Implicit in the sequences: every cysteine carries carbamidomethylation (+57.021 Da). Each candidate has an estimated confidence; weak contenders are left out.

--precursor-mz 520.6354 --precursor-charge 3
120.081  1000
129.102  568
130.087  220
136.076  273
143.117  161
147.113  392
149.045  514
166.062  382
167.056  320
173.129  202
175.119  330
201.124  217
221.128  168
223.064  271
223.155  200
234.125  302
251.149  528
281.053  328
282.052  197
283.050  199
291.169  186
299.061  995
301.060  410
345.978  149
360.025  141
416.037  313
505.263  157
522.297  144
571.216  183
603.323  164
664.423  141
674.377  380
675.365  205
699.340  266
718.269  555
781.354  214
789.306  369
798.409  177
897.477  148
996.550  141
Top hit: IHISIVVVGHVDSGK (0.99)
Chemical formula: C70H118N20O20
Calculated mass: 1558.8831 Da
Mass error: +0.8 ppm
Precursor neutral mass: 1558.884 Da
Order not fixed by the main ion series: I1-H2, I3-I5, G9-H10, V11-D12, S13-G14
Assigned peaks:
y1-18	129.102
b2	251.149
y1	147.113
y7	699.340
y1-17	130.087
a2	223.155
y3	291.169
y8	798.409
y5	505.263
y9	897.477
y10	996.550

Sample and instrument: Protease used: trypsin. The instrument in this experiment was Q Exactive HF.